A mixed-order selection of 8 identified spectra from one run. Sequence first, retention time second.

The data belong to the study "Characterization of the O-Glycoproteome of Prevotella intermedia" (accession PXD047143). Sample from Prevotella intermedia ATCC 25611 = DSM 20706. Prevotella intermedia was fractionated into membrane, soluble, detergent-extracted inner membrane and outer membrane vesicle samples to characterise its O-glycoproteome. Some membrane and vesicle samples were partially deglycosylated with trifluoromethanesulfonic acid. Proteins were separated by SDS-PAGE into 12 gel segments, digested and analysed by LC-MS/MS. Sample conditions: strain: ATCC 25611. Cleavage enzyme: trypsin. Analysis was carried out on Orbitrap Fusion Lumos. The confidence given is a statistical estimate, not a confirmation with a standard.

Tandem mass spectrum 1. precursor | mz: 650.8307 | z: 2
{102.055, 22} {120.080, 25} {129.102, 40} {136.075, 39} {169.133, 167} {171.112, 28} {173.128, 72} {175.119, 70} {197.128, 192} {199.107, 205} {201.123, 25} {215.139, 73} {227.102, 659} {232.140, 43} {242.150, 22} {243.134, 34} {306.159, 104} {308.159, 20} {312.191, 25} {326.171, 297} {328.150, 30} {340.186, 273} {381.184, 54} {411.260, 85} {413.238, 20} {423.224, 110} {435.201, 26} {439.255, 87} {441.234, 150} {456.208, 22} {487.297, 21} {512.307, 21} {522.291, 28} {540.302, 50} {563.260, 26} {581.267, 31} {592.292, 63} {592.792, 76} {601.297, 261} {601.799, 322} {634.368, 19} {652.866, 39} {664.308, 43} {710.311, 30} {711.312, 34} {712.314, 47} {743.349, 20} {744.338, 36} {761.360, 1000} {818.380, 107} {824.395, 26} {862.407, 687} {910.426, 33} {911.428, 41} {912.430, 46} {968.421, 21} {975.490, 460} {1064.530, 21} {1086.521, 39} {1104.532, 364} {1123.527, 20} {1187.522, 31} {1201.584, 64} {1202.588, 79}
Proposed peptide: VPEITPTQEMR
Match confidence: 99%
Fragment ions: [(102.055, "Imm-E"), (169.133, "a2"), (175.119, "y1"), (197.128, "b2"), (199.107, "TP internal"), (215.139, "IT internal"), (227.102, "PE internal"), (243.134, "EI internal"), (306.159, "y2"), (308.159, "b3-H2O"), (312.191, "ITP internal"), (326.171, "b3"), (340.186, "PEI internal"), (381.184, "y6(2+)"), (411.260, "a4"), (413.238, "ITPT internal"), (435.201, "y3"), (439.255, "b4"), (441.234, "PEIT internal"), (456.208, "PTQE internal"), (512.307, "a5"), (522.291, "b5-H2O"), (540.302, "b5"), (563.260, "y4"), (592.292, "y10-H2O(2+)"), (592.792, "y10-H2O(2+) isotope"), (601.297, "y10(2+)"), (601.799, "y10(2+) isotope"), (664.308, "y5"), (743.349, "y6-H2O"), (744.338, "y6-NH3"), (761.360, "y6"), (862.407, "y7"), (975.490, "y8"), (1086.521, "y9-H2O"), (1104.532, "y9"), (1201.584, "y10"), (1202.588, "y10 isotope")]
Looks chimeric with: IGAM(ox)SLEAYDGR (2+), giving b2 171.112, y2 232.140, b3 242.150, y5 581.267, y6 710.311, y8 910.426
Retention time: 32.5 min

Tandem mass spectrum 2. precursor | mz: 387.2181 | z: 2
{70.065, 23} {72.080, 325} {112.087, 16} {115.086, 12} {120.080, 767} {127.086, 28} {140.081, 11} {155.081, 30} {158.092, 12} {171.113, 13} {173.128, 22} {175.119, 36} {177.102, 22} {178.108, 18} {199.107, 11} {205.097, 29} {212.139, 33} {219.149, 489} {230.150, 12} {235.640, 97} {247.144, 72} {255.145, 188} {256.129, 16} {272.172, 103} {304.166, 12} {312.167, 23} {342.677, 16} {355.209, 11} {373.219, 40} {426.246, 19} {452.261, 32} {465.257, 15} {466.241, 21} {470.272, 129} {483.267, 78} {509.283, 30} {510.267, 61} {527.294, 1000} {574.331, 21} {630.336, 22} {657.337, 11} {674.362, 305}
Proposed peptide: VFGPTPR
Match confidence: 99%
Fragment ions: [(70.065, "Imm-P"), (72.080, "Imm-V"), (112.087, "Imm-R-NH3"), (120.080, "Imm-F"), (127.086, "GP-CO internal"), (155.081, "GP internal"), (158.092, "y1-NH3"), (171.113, "PT-CO internal"), (175.119, "y1"), (177.102, "FG-CO internal"), (199.107, "PT internal"), (205.097, "FG internal"), (219.149, "a2"), (235.640, "y4(2+)"), (247.144, "b2"), (255.145, "y2-NH3"), (256.129, "GPT internal"), (272.172, "y2"), (304.166, "b3"), (355.209, "y3-H2O"), (373.219, "y3"), (452.261, "y4-H2O"), (470.272, "y4"), (509.283, "y5-H2O"), (510.267, "y5-NH3"), (527.294, "y5"), (657.337, "y6-NH3"), (674.362, "y6")]
Retention time: 25.2 min

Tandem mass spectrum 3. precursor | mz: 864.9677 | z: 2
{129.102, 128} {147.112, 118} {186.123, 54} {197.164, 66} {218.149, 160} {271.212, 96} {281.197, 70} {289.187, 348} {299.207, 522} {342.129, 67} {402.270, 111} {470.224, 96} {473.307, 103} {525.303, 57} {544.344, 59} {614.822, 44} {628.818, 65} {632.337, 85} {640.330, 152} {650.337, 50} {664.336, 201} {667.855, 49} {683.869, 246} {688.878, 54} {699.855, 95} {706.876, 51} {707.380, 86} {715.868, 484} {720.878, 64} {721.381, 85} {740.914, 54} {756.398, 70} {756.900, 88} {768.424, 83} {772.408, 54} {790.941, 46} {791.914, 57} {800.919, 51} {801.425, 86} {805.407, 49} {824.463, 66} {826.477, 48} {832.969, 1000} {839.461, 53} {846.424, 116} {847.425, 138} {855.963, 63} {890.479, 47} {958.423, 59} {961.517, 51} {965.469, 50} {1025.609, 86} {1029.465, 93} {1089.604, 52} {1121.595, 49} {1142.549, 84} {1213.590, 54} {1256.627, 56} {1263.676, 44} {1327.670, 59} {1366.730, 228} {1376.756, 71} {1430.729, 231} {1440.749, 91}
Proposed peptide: KGIPEDKAM(ox)QAAAIAAK
Match confidence: 99%
Fragment ions: [(129.102, "y1-H2O"), (147.112, "y1"), (186.123, "b2"), (218.149, "y2"), (271.212, "a3"), (281.197, "b3-H2O"), (289.187, "y3"), (299.207, "b3"), (342.129, "PED internal"), (402.270, "y4"), (470.224, "PEDK internal"), (473.307, "y5"), (525.303, "b5"), (544.344, "y6"), (628.818, "b12(2+)"), (640.330, "b6"), (664.336, "b13(2+)"), (683.869, "y14-CH4SO(2+)"), (715.868, "y14(2+)"), (720.878, "b14(2+)"), (721.381, "b14(2+) isotope"), (756.398, "b15(2+)"), (756.900, "b15(2+) isotope"), (768.424, "b7"), (772.408, "y15(2+)"), (791.914, "b16(2+)"), (800.919, "y16(2+)"), (801.425, "y16(2+) isotope"), (826.477, "y9-CH4SO"), (832.969, "precursor-CH4SO(2+)"), (839.461, "b8"), (855.963, "precursor-H2O(2+)"), (890.479, "y9"), (961.517, "y10"), (1025.609, "y11-CH4SO"), (1089.604, "y11"), (1121.595, "b11-CH4SO"), (1256.627, "b12"), (1327.670, "b13"), (1366.730, "y14-CH4SO"), (1376.756, "b14-CH4SO"), (1430.729, "y14"), (1440.749, "b14")]
Retention time: 25.5 min

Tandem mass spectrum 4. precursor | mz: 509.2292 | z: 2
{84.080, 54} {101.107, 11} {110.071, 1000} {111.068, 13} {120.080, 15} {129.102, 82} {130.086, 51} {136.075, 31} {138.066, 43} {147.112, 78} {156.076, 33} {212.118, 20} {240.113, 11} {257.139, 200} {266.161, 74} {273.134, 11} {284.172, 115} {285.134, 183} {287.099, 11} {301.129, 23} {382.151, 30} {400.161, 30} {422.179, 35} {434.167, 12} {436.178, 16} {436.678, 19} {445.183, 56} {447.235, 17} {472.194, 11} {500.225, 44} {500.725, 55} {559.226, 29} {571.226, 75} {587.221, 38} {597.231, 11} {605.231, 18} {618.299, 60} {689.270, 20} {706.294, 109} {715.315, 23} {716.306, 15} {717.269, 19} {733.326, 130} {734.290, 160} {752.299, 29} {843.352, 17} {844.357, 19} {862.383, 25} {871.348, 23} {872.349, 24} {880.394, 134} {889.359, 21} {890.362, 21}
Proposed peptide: HFDGNYHK
Match confidence: 99%
Fragment ions: [(84.080, "Imm-K-NH3"), (101.107, "Imm-K"), (110.071, "Imm-H"), (120.080, "Imm-F"), (129.102, "y1-H2O"), (130.086, "y1-NH3"), (136.075, "Imm-Y"), (147.112, "y1"), (257.139, "a2"), (266.161, "y2-H2O"), (273.134, "YH-CO internal"), (284.172, "y2"), (285.134, "b2"), (287.099, "DGN internal"), (301.129, "YH internal"), (382.151, "b3-H2O"), (400.161, "b3"), (434.167, "FDGN internal"), (436.178, "b7(2+)"), (447.235, "y3"), (472.194, "GNYH internal"), (500.225, "precursor-H2O(2+)"), (500.725, "precursor-H2O(2+) isotope"), (571.226, "b5"), (618.299, "y5"), (706.294, "a6"), (715.315, "y6-H2O"), (716.306, "y6-NH3"), (717.269, "b6-NH3"), (733.326, "y6"), (734.290, "b6"), (843.352, "a7"), (862.383, "y7-H2O"), (871.348, "b7"), (872.349, "b7 isotope"), (880.394, "y7")]
Retention time: 18.1 min

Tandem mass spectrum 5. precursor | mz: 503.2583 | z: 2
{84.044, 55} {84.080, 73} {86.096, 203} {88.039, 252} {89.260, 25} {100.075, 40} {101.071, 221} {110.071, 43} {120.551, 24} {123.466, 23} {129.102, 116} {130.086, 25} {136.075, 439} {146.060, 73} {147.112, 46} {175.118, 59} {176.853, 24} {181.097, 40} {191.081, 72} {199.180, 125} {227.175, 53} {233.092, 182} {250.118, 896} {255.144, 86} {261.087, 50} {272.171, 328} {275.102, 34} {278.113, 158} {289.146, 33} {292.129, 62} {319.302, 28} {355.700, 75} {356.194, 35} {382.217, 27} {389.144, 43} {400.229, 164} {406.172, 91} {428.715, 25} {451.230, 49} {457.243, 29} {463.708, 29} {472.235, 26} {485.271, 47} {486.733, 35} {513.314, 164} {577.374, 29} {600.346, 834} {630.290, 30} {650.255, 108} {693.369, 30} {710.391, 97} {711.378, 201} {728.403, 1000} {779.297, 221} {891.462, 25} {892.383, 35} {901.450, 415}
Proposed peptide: NYQSLQPR
Match confidence: 99%
Fragment ions: [(84.044, "Imm-Q-NH3"), (86.096, "Imm-L/I"), (101.071, "Imm-Q"), (136.075, "Imm-Y"), (175.118, "y1"), (250.118, "a2"), (255.144, "y2-NH3"), (261.087, "b2-NH3"), (272.171, "y2"), (278.113, "b2"), (292.129, "YQ internal"), (355.700, "y6-H2O(2+)"), (356.194, "y6-NH3(2+)"), (382.217, "y3-H2O"), (389.144, "b3-NH3"), (400.229, "y3"), (406.172, "b3"), (457.243, "QSLQ internal"), (513.314, "y4"), (600.346, "y5"), (710.391, "y6-H2O"), (711.378, "y6-NH3"), (728.403, "y6"), (891.462, "y7")]
Retention time: 24.2 min

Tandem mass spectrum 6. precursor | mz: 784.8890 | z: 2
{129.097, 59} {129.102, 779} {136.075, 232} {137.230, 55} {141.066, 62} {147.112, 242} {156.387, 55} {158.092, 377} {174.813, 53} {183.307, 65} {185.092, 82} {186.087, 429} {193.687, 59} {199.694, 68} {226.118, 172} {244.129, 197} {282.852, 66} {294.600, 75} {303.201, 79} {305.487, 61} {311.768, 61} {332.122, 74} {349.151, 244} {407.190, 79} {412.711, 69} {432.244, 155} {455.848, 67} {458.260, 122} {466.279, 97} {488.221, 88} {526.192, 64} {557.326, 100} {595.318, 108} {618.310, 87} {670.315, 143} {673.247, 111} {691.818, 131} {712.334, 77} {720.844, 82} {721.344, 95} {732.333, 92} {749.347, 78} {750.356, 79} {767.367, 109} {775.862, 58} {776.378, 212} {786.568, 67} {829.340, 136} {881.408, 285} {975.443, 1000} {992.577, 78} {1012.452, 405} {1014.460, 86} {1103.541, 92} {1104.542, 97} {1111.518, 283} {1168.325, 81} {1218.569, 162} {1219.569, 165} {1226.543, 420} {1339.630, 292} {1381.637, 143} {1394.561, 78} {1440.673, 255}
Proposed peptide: KTIDVMNGDEYRK
Match confidence: 99%
Fragment ions: [(129.102, "y1-H2O"), (136.075, "Imm-Y"), (147.112, "y1"), (458.260, "b4"), (466.279, "y3"), (557.326, "b5"), (595.318, "y4"), (670.315, "y11(2+)"), (712.334, "y12-NH3(2+)"), (720.844, "y12(2+)"), (721.344, "y12(2+) isotope"), (767.367, "y6"), (776.378, "precursor-NH3(2+)"), (881.408, "y7"), (1012.452, "y8"), (1111.518, "y9"), (1226.543, "y10"), (1339.630, "y11"), (1440.673, "y12")]
Looks chimeric with: NAYDKPEMGEEGVK (2+), giving b2 186.087, y3 303.201, b3 349.151, y4 432.244, y6 618.310, y7 749.347, y9 975.443, y10 1103.541, y11 1218.569
Retention time: 24.5 min

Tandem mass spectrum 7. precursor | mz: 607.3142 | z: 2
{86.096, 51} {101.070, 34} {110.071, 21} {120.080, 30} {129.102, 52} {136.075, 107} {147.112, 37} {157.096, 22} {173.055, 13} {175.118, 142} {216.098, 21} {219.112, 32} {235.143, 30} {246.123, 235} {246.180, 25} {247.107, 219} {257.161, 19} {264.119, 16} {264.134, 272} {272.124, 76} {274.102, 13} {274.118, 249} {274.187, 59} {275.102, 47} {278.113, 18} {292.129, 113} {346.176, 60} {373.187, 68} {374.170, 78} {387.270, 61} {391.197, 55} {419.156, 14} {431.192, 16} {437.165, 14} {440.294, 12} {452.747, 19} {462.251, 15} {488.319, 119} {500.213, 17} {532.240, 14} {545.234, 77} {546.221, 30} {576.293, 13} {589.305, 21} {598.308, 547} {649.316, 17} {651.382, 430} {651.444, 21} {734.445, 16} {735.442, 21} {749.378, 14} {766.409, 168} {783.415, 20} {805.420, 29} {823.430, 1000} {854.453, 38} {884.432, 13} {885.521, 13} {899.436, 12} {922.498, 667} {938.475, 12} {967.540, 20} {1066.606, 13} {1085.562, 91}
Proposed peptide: QYVGDYTLVR
Match confidence: 99%
Fragment ions: [(86.096, "Imm-L/I"), (101.070, "a1"), (129.102, "VG-CO internal"), (136.075, "Imm-Y"), (157.096, "VG internal"), (173.055, "GD internal"), (175.118, "y1"), (257.161, "y2-NH3"), (264.134, "a2"), (272.124, "VGD internal"), (274.118, "b2-H2O"), (274.187, "y2"), (275.102, "b2-NH3"), (292.129, "b2"), (373.187, "b3-H2O"), (374.170, "b3-NH3"), (387.270, "y3"), (391.197, "b3"), (431.192, "b4-NH3"), (437.165, "GDYT internal"), (452.747, "y8-H2O(2+)"), (488.319, "y4"), (545.234, "b5-H2O"), (546.221, "b5-NH3"), (598.308, "precursor-H2O(2+)"), (651.382, "y5"), (749.378, "y6-NH3"), (766.409, "y6"), (805.420, "y7-H2O"), (823.430, "y7"), (922.498, "y8"), (1085.562, "y9")]
Retention time: 35.9 min

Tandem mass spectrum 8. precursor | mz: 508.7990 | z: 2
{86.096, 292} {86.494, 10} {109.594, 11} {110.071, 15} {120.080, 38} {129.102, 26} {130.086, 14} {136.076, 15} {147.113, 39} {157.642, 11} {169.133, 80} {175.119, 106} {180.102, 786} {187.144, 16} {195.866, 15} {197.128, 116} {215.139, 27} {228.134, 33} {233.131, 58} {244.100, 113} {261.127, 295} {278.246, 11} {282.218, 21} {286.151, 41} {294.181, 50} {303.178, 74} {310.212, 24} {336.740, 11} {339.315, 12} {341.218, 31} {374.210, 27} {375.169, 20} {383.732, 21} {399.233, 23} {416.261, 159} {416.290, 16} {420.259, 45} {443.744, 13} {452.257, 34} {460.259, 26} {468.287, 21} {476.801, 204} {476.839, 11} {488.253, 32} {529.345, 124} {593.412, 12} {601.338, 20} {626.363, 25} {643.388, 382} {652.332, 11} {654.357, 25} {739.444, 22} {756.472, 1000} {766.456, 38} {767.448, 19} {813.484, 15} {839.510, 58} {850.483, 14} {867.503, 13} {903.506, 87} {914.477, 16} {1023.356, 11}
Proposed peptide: LM(ox)LNILQR
Match confidence: 99%
Fragment ions: [(86.096, "Imm-L/I"), (175.119, "y1"), (197.128, "b2-CH4SO"), (228.134, "LN internal"), (233.131, "a2"), (261.127, "b2"), (286.151, "y2-NH3"), (303.178, "y2"), (310.212, "b3-CH4SO"), (341.218, "LNI internal"), (374.210, "b3"), (375.169, "M(ox)LN internal"), (399.233, "y3-NH3"), (416.261, "y3"), (420.259, "y7-CH4SO(2+)"), (443.744, "y7-NH3(2+)"), (452.257, "y7(2+)"), (460.259, "a4"), (476.801, "precursor-CH4SO(2+)"), (488.253, "b4"), (529.345, "y4"), (601.338, "b5"), (626.363, "y5-NH3"), (643.388, "y5"), (739.444, "y6-NH3"), (756.472, "y6"), (839.510, "y7-CH4SO"), (903.506, "y7")]
Retention time: 40.5 min